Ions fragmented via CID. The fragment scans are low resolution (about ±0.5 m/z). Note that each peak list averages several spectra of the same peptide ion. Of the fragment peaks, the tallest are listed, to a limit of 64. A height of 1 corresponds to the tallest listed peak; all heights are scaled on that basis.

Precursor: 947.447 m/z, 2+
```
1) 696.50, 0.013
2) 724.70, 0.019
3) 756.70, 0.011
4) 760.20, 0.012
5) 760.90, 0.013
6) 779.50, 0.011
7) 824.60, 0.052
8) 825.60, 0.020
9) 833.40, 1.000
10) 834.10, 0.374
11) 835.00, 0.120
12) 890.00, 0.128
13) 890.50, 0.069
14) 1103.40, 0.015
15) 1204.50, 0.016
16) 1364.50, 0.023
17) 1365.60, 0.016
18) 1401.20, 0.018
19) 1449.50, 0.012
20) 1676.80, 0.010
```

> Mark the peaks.
833.40 y14^2+, 890.00 y15^2+, 824.60 y14-18^2+, 1364.50 y11, 1365.60 y11 iso1, 1676.80 b14

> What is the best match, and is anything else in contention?
DIPGFC[+57.0215]TFMEHELVAK
Confidence: 0.99